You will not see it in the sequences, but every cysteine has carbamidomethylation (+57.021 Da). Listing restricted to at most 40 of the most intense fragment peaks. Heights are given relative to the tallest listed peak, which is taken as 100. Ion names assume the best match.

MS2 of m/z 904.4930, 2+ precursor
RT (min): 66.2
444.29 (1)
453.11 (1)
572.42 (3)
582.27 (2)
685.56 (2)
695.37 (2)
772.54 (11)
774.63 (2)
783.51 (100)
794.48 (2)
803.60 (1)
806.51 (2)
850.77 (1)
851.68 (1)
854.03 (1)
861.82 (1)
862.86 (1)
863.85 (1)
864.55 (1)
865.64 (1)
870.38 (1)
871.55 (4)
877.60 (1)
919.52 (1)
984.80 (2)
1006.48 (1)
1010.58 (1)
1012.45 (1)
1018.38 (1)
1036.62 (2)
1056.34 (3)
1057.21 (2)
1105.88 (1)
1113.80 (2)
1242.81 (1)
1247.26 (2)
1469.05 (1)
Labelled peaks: y(13)^2+ = 783.51, y(6) = 772.54, y(7) = 871.55, y(4) = 572.42, b(6) = 695.37, y(5) = 685.56, b(9) = 1036.62, y(9) = 1113.80, y(13)-H2O^2+ = 774.63
ID: ELPPEEELVSLQLK[Formyl]R, probability 85% / something else, probability 15%
Modified residues: formylation on K14 | Formula: C80H134N20O27 | Precursor mass error: -0.7 ppm | Intensity explained: 77% | Backbone bonds with an ion: 6 of 14 | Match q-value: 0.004

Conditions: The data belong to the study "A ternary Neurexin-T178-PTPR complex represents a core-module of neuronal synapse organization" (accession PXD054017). Species in the dataset: Mus musculus and Rattus norvegicus. Experimental condition: material: brain membrane fraction; treatment: affinity purification with anti-NLGN2; method: Orbitrap Elite, CID top10. Peptides were produced with trypsin as the protease. Fragments were measured at unit resolution, so match them within 0.5 m/z.